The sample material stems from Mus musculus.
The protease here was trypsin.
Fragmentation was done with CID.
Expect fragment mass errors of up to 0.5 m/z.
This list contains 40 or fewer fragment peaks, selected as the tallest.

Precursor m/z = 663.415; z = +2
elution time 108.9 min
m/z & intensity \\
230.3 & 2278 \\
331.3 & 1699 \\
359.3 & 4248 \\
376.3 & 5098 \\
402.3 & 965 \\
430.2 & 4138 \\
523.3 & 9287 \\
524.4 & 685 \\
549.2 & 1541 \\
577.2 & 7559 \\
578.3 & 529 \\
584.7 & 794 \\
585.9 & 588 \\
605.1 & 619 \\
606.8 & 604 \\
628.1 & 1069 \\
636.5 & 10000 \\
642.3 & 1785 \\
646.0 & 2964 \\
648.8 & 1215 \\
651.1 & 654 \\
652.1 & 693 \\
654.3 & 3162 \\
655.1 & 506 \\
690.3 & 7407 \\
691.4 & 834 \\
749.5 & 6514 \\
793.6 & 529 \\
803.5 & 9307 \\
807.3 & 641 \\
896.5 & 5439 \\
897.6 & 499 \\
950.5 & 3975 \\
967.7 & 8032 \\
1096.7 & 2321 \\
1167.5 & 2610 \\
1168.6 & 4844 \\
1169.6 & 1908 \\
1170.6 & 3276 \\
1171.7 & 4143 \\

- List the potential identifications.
  * [+229.1629]-EAFLLFK[+229.1629] (0.99)

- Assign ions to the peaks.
  331.3 = a1; 359.3 = b1; 376.3 = y1; 402.3 = a2; 430.2 = b2; 523.3 = y2; 524.4 = y2 iso1; 549.2 = a3; 577.2 = b3; 578.3 = b3 iso1; 636.5 = y3; 654.3 = prec-H2O^2; 690.3 = b4; 691.4 = b4 iso1; 749.5 = y4; 803.5 = b5; 896.5 = y5; 897.6 = y5 iso1; 950.5 = b6; 967.7 = y6

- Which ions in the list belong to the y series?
  y1, y2, y3, y4, y5 and y6.

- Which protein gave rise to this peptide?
  Dyslexia-associated protein KIAA0319 homolog (Kiaa0319, Q5SZV5), residues 907 to 913; the same sequence is also encoded elsewhere (other genes: 1).

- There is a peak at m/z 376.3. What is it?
  The peak at m/z 376.3 is y1: the last residue (K), charge 1+.